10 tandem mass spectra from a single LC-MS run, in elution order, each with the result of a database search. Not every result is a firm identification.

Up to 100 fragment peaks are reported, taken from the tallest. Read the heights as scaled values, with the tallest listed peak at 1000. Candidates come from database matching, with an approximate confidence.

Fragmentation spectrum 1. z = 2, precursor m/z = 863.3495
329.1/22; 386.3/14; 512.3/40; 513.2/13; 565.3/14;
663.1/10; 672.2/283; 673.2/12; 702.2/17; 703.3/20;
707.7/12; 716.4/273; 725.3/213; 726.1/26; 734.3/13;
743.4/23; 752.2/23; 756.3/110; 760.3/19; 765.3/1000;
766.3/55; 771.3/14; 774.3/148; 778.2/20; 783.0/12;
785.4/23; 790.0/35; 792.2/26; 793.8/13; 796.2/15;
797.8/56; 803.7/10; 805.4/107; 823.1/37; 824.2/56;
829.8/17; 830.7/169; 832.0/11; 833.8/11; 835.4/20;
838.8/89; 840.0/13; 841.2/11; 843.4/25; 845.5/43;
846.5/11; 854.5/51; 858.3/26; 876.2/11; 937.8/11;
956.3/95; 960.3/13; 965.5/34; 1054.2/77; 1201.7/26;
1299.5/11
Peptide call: [+229.1629]-RGNDPLT[+79.9663]S[+79.9663]S[+79.9663]PGR
How sure: 0.50
Other possibilities: something else 0.50
Identified fragments: {"329.1": "y3", "1054.2": "y8", "672.2": "b4", "565.3": "y5-H3PO4", "956.3": "y8-H3PO4", "752.2": "b5-NH3", "965.5": "b7-H3PO4", "1299.5": "b9-H3PO4", "673.2": "b4 iso1"}

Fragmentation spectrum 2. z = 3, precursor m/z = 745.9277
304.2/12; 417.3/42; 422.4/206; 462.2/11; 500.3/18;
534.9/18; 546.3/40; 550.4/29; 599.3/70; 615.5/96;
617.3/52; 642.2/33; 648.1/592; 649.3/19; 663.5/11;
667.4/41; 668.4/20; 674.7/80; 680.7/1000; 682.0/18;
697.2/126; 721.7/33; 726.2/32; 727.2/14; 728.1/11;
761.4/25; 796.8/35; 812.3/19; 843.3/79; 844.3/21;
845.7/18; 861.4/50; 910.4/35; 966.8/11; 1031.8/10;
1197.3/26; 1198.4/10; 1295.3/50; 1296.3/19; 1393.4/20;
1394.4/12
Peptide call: [+229.1629]-GPPS[+79.9663]S[+79.9663]S[+79.9663]DS[+79.9663]EPEAELER
How sure: 0.80
Other possibilities: something else 0.20
Identified fragments: {"417.3": "y3", "546.3": "y4", "617.3": "y5", "843.3": "y7", "422.4": "y7²⁺", "1393.4": "b9", "910.4": "b13²⁺", "599.3": "y5-H2O", "550.4": "b4-H3PO4", "1295.3": "b9-H3PO4", "761.4": "b11-H3PO4²⁺", "796.8": "b12-H3PO4²⁺", "861.4": "b13-H3PO4²⁺", "648.1": "b4 or b9-H3PO4²⁺", "697.2": "b9²⁺ or b10-H3PO4²⁺", "844.3": "y7 iso1", "1296.3": "b9-H3PO4 iso1", "1394.4": "b9 iso1"}

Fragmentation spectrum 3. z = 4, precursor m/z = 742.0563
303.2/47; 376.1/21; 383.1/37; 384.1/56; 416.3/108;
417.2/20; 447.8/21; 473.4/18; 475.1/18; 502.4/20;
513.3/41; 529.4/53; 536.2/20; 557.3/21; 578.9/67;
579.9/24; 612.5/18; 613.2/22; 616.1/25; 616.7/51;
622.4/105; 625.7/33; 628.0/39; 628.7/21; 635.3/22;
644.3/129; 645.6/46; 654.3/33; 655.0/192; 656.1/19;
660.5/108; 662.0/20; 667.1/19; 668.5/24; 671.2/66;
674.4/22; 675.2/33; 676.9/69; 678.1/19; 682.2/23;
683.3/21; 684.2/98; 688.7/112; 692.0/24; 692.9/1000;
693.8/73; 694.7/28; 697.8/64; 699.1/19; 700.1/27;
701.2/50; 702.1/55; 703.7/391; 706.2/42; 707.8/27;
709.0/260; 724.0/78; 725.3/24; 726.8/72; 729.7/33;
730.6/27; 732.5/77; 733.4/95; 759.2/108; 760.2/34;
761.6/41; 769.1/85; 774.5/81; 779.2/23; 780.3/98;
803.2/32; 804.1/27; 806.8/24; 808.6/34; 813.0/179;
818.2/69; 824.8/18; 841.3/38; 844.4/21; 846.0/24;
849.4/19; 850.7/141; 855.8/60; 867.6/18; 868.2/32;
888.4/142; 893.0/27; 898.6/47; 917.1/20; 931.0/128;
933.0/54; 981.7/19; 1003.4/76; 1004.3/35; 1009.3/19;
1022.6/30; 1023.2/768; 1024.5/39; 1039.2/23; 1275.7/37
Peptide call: [+229.1629]-RK[+229.1629]TS[+79.9663]S[+79.9663]DDES[+79.9663]EEDEDDLLQR
How sure: 0.65
Other possibilities: [+229.1629]-RK[+229.1629]T[+79.9663]SS[+79.9663]DDES[+79.9663]EEDEDDLLQR 0.15; [+229.1629]-RK[+229.1629]T[+79.9663]S[+79.9663]SDDES[+79.9663]EEDEDDLLQR 0.10
These differ only in where the modification sits.
Source protein: U3 small nucleolar RNA-associated protein 18 homolog (UTP18, Q9Y5J1)
Identified fragments, taking the likeliest candidate: {"303.2": "y2", "416.3": "y3", "529.4": "y4", "644.3": "y5", "759.2": "y6", "888.4": "y7", "1003.4": "y8", "779.2": "y12²⁺", "655.0": "b11³⁺", "774.5": "b14³⁺", "813.0": "b15³⁺", "850.7": "b16³⁺", "931.0": "b18³⁺", "868.2": "b10-H3PO4²⁺", "933.0": "b11-H3PO4²⁺", "703.7": "b13-H3PO4³⁺", "780.3": "b15-H3PO4³⁺", "622.4": "y10-H2O²⁺ or b11-H3PO4³⁺", "417.2": "y3 iso1", "760.2": "y6 iso1", "1004.3": "y8 iso1"}

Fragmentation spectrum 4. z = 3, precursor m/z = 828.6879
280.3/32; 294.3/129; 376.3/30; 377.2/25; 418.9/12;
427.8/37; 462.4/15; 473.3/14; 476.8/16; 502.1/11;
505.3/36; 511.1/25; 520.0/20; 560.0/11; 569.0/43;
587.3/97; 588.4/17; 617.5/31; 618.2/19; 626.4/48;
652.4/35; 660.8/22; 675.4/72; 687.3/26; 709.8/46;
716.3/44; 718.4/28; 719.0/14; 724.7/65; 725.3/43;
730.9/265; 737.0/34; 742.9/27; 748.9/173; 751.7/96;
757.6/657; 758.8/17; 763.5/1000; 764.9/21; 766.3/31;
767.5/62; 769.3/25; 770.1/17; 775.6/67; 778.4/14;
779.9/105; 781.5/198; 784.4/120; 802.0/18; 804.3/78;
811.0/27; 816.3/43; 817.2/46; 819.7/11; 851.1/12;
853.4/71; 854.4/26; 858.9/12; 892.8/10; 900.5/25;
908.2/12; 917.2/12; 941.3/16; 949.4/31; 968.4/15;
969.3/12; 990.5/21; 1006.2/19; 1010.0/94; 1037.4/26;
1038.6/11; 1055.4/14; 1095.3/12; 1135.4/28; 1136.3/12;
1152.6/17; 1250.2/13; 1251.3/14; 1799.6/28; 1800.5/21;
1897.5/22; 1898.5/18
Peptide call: [+229.1629]-K[+229.1629]PS[+79.9663]TS[+79.9663]DDS[+79.9663]DSNFEK[+229.1629]
How sure: 0.90
Other possibilities: none found
PTMs: a TMT 6/10/11-plex tag on the N-terminus, a TMT 6/10/11-plex tag on K1, phosphorylation on S3, phosphorylation on S5, phosphorylation on S8 and a TMT 6/10/11-plex tag on K14 | Theoretical neutral mass: 2483.0516 Da | Mass error: -3.9 ppm | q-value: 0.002 | Source protein: DNA topoisomerase 2-alpha (TOP2A, P11388)
Identified fragments: {"376.3": "y1", "505.3": "y2", "652.4": "y3", "766.3": "y4", "853.4": "y5", "1135.4": "y7", "817.2": "y11²⁺", "1897.5": "y13", "949.4": "y13²⁺", "587.3": "b1", "294.3": "b1²⁺", "675.4": "b7²⁺", "816.3": "b9²⁺", "990.5": "b12²⁺", "1152.6": "y8-H3PO4", "757.6": "y10-H2O²⁺", "1799.6": "y13-H3PO4", "900.5": "y13-H3PO4²⁺", "427.8": "b4-H3PO4²⁺", "511.1": "b5-H3PO4²⁺", "569.0": "b6-H3PO4²⁺", "626.4": "b7-H3PO4²⁺", "709.8": "b8-H3PO4²⁺", "767.5": "b9-H3PO4²⁺", "811.0": "b10-H3PO4²⁺", "588.4": "b1 iso1", "854.4": "y5 iso1", "1136.3": "y7 iso1", "1898.5": "y13 iso1"}

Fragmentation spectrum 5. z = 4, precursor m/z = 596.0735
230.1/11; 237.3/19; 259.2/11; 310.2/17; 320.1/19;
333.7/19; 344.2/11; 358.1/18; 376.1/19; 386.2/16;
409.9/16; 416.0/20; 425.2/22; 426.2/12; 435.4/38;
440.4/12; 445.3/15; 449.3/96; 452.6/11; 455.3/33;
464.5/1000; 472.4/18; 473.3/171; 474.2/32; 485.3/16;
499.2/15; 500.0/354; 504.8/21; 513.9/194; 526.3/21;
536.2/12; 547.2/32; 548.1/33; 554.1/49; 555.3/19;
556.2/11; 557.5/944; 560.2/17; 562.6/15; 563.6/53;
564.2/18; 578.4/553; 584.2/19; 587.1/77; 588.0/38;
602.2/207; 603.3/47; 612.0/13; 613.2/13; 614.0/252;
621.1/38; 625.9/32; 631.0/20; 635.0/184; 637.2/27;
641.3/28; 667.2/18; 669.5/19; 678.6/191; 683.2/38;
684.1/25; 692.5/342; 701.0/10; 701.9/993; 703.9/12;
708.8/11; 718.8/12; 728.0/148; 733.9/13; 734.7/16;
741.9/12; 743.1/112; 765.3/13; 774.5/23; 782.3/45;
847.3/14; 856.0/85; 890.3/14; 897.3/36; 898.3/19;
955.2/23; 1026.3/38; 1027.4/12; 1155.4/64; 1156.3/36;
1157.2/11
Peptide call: [+229.1629]-NEEPS[-18.0106]EEEIDAPK[+229.1629]PK[+229.1629]
How sure: 0.75
Other possibilities: [+229.1629]-NEEPSE[-18.0106]EEIDAPK[+229.1629]PK[+229.1629] 0.05; something else 0.20
These differ only in where the modification sits.
Identified fragments, taking the likeliest candidate: {"473.3": "y2", "464.5": "y4²⁺", "500.0": "y5²⁺", "557.5": "y6²⁺", "614.0": "y7²⁺", "678.6": "y8²⁺", "743.1": "y9²⁺", "602.2": "b3", "897.3": "b6", "449.3": "b6²⁺", "1026.3": "b7", "513.9": "b7²⁺", "1155.4": "b8", "578.4": "b8²⁺", "635.0": "b9²⁺", "692.5": "b10²⁺", "728.0": "b11²⁺", "625.9": "b9-H2O²⁺", "683.2": "b10-H2O²⁺", "474.2": "y2 iso1", "603.3": "b3 iso1", "898.3": "b6 iso1", "1027.4": "b7 iso1", "1156.3": "b8 iso1"}

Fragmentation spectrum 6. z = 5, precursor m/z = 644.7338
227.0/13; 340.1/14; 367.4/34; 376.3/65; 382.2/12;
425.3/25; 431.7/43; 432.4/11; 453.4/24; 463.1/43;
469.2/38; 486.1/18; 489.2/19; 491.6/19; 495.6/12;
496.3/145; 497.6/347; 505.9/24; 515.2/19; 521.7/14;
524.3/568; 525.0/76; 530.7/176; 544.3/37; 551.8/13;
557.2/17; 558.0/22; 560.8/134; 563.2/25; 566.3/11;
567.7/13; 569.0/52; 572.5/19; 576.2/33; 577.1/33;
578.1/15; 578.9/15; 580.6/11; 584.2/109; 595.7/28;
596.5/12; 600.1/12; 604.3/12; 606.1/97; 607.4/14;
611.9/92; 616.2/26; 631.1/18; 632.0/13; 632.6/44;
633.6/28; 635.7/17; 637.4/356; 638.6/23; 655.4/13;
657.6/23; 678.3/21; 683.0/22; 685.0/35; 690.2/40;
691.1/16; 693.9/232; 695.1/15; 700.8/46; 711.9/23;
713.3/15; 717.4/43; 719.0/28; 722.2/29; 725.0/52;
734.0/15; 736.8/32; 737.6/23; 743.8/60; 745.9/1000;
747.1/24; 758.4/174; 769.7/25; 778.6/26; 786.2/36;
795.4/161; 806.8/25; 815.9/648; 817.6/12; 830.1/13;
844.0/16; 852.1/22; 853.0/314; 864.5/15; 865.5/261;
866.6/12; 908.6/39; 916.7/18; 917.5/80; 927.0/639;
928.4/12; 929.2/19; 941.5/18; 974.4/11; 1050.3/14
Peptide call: [+229.1629]-ESEDK[+229.1629]PEIEDVGS[-18.0106]DEEEEK[+229.1629]K[+229.1629]
How sure: 0.80
Other possibilities: something else 0.20
Identified fragments: {"376.3": "y1", "496.3": "y4²⁺", "560.8": "y5²⁺", "745.9": "y9²⁺", "795.4": "y10²⁺", "530.7": "y10³⁺", "853.0": "y11²⁺", "917.5": "y12²⁺", "690.2": "b4", "524.3": "b5²⁺", "637.4": "b7²⁺", "693.9": "b8²⁺", "758.4": "b9²⁺", "815.9": "b10²⁺", "865.5": "b11²⁺", "606.1": "y12-H2O³⁺", "691.1": "b4 iso1"}

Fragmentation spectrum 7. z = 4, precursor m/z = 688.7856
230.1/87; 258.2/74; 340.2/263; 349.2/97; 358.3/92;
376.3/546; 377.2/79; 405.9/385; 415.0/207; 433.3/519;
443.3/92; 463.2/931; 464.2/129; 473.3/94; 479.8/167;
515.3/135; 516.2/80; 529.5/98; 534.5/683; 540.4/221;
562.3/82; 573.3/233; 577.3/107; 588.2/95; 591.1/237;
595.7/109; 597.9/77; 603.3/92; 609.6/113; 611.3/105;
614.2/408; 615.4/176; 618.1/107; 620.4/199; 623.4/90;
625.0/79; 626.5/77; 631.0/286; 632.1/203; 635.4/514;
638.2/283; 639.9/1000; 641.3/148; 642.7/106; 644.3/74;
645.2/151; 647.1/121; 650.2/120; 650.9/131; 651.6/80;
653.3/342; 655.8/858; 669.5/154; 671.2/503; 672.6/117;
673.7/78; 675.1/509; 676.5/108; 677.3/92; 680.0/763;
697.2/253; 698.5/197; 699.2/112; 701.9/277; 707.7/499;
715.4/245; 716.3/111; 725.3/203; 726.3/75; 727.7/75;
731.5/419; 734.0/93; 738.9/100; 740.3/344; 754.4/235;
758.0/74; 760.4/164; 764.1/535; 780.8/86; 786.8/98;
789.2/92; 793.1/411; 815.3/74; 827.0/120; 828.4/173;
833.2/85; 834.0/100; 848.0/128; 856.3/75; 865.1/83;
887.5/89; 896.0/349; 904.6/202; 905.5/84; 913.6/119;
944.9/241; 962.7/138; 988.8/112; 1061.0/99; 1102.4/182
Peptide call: [+229.1629]-SVVVTLNDS[+79.9663]DDS[+79.9663]ES[+79.9663]DGEASK[+229.1629]
How sure: 0.85
Other possibilities: something else 0.15
PTMs: a TMT 6/10/11-plex tag on the N-terminus, phosphorylation on S9, phosphorylation on S12, phosphorylation on S14 and a TMT 6/10/11-plex tag on K20 | Theoretical neutral mass: 2751.1220 Da | Mass error: -3.2 ppm | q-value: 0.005 | Source protein: Zinc finger C3H1 domain-containing protein (ZFC3H1, O60293)
Identified fragments: {"376.3": "y1", "463.2": "y2", "534.5": "y3", "707.7": "y10²⁺", "962.7": "y14²⁺", "515.3": "b3", "258.2": "b3²⁺", "614.2": "b4", "715.4": "b5", "727.7": "b11²⁺", "827.0": "b13-H3PO4²⁺", "1061.0": "b17-H3PO4²⁺ or y16-H2O²⁺", "377.2": "y1 iso1", "464.2": "y2 iso1", "615.4": "b4 iso1", "716.3": "b5 iso1"}

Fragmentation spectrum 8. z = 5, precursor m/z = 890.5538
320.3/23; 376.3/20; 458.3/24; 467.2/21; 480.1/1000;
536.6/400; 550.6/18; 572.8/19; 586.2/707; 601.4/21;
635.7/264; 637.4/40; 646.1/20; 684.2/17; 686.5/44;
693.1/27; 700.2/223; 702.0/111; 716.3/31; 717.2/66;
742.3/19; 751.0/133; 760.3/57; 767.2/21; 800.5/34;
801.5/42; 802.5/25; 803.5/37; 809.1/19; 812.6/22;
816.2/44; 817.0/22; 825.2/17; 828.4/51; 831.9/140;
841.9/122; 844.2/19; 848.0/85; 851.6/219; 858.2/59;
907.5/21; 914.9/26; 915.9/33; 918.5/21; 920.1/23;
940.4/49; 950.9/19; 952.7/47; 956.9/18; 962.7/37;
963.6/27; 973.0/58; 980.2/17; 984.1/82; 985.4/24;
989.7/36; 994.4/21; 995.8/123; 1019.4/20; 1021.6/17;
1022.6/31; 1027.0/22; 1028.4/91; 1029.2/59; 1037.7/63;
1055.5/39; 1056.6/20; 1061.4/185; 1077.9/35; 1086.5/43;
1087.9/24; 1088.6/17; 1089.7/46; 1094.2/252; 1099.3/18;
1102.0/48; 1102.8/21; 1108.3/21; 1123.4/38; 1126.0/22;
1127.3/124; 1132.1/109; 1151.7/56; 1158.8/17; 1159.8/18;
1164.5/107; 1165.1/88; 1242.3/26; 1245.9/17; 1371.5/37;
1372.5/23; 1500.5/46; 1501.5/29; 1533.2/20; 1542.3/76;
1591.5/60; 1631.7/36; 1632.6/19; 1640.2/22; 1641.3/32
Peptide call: [+229.1629]-EVEEDS[+79.9663]EDEEMS[+79.9663]EDEEDDS[+79.9663]S[+79.9663]GEEVVIPQK[+229.1629]K[+229.1629]
How sure: 0.85
Other possibilities: something else 0.15
PTMs: a TMT 6/10/11-plex tag on the N-terminus, phosphorylation on S6, phosphorylation on S12, phosphorylation on S19, phosphorylation on S20, a TMT 6/10/11-plex tag on K29 and a TMT 6/10/11-plex tag on K30 | Theoretical neutral mass: 4447.7486 Da | Mass error: -3.6 ppm | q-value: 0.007 | Source protein: Nucleolin (NCL, P19338)
Identified fragments: {"376.3": "y1", "480.1": "y4²⁺", "536.6": "y5²⁺", "586.2": "y6²⁺", "635.7": "y7²⁺", "700.2": "y8²⁺", "984.1": "y20³⁺", "458.3": "b2", "716.3": "b4", "1127.3": "b7", "1242.3": "b8", "1371.5": "b9", "1500.5": "b10", "751.0": "b10²⁺", "1086.5": "b15²⁺", "702.0": "b10-H3PO4²⁺", "1102.0": "b16-H3PO4²⁺", "1372.5": "b9 iso1", "1501.5": "b10 iso1"}

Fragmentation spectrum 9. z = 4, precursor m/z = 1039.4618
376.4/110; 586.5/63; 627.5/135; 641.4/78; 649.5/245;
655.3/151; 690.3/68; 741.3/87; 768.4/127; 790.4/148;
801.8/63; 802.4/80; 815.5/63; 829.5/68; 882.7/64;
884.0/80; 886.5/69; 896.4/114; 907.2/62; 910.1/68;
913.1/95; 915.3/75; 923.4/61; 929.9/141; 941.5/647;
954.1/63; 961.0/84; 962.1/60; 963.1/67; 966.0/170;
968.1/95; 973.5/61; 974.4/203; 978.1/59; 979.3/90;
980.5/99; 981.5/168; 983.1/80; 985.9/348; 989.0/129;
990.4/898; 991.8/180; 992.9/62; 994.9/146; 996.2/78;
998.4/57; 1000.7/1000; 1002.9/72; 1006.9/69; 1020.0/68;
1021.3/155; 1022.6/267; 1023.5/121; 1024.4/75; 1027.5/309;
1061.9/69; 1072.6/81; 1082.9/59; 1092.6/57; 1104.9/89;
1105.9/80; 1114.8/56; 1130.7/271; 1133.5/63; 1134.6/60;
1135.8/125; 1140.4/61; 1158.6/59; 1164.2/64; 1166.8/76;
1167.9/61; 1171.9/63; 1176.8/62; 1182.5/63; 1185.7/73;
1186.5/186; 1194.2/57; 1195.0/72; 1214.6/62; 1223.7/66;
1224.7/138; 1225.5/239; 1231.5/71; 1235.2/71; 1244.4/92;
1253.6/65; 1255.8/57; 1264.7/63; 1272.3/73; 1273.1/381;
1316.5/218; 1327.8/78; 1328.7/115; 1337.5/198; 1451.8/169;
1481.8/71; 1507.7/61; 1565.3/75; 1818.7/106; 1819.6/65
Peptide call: [+229.1629]-AASPVLQEDIDIEGVQSEGQDN[+0.9840]GAEDS[+79.9663]GDTEDELRR
How sure: 0.35
Other possibilities: [+229.1629]-AASPVLQEDIDIEGVQ[+0.9840]SEGQDNGAEDS[+79.9663]GDTEDELRR 0.30; [+229.1629]-AASPVLQEDIDIEGVQSEGQDNGAEDSGDT[+79.9663]EDELRR selected as M+1 0.10; [+229.1629]-AASPVLQEDIDIEGVQSEGQ[+0.9840]DNGAEDS[+79.9663]GDTEDELRR 0.10; something else 0.15
Source protein: DNA repair protein XRCC1 (XRCC1, P18887)
Identified fragments, taking the likeliest candidate: {"815.5": "y14²⁺", "1244.4": "y22²⁺", "1273.1": "y23²⁺", "1337.5": "y24²⁺", "929.9": "y25³⁺", "1451.8": "y26²⁺", "968.1": "y26³⁺", "655.3": "b5", "768.4": "b6", "896.4": "b7", "1253.6": "b10", "1481.8": "b12", "884.0": "b15²⁺", "991.8": "b17²⁺", "1327.8": "b24²⁺", "1072.6": "y9-H2O", "1328.7": "y24-H2O²⁺", "627.5": "a5 or b10²⁺"}

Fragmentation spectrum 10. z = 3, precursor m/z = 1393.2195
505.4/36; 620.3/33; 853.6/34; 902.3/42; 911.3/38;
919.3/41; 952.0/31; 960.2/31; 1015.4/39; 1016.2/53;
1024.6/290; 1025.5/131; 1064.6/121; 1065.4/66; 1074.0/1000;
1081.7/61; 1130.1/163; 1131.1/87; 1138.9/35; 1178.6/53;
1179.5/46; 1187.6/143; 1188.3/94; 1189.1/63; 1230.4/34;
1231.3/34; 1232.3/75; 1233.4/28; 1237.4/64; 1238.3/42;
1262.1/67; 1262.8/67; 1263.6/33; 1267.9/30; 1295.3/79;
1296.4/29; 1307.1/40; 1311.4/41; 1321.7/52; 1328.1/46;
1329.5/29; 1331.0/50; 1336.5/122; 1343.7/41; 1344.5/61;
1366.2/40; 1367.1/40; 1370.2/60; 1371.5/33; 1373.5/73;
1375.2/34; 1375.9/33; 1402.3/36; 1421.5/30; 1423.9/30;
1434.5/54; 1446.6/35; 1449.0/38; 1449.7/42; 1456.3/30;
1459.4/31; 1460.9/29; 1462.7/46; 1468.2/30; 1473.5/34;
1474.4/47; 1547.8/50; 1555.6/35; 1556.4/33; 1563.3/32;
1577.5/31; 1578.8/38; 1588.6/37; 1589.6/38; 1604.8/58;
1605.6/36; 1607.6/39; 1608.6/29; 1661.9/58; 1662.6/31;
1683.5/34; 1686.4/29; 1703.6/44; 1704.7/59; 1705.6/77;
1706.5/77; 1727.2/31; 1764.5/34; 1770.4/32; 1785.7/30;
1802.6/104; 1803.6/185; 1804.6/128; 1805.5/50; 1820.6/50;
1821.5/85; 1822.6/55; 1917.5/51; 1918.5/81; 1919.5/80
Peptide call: [+229.1629]-FSEMMNNM[+15.9949]GGDEDVDLPEVDGADDDSQDS[+79.9663]DDEK[+229.1629] selected as M+2
How sure: 0.35
Other possibilities: [+229.1629]-FSEMM[+15.9949]NNMGGDEDVDLPEVDGADDDS[+79.9663]QDSDDEK[+229.1629] selected as M+2 0.25; [+229.1629]-FSEM[+15.9949]MNNMGGDEDVDLPEVDGADDDS[+79.9663]QDSDDEK[+229.1629] selected as M+2 0.25; [+229.1629]-FSEMMNNM[+15.9949]GGDEDVDLPEVDGADDDS[+79.9663]QDSDDEK[+229.1629] selected as M+2 0.15
These differ only in where the modification sits.
Source protein: Prostaglandin E synthase 3 (PTGES3, Q15185)
Identified fragments, taking the likeliest candidate: {"620.3": "y3", "902.3": "y5", "1232.3": "y8", "1577.5": "y11", "1705.6": "y13", "1820.6": "y14", "1130.1": "y18²⁺", "1187.6": "y19²⁺", "1473.5": "y25²⁺", "1230.4": "b8", "1344.5": "b10", "1459.4": "b11", "1588.6": "b12", "1703.6": "b13", "1802.6": "b14", "1917.5": "b15", "919.3": "y6-H3PO4", "1607.6": "y13-H3PO4", "1803.6": "y14-NH3", "1821.5": "y15-H3PO4", "1188.3": "y20-H3PO4²⁺", "1024.6": "y16²⁺ or y17-H3PO4²⁺", "1064.6": "b17²⁺ or y17-H2O²⁺", "1233.4": "y8 iso1", "1589.6": "b12 iso1", "1608.6": "y13-H3PO4 iso1", "1706.5": "y13 iso1", "1804.6": "y14-NH3 iso1", "1822.6": "y15-H3PO4 iso1"}

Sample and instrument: The sample derives from Homo sapiens. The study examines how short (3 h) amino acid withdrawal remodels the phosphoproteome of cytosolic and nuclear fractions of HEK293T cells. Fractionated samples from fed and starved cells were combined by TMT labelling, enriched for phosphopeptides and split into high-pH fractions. Conditions of this sample: strain: HEK293T; material: cells; extract: phosphopeptide enrichment (Fe-NTA); fraction: 3. The digest was prepared with trypsin. These are CID spectra acquired on Orbitrap Fusion Lumos. Fragment tolerance: 0.5 m/z.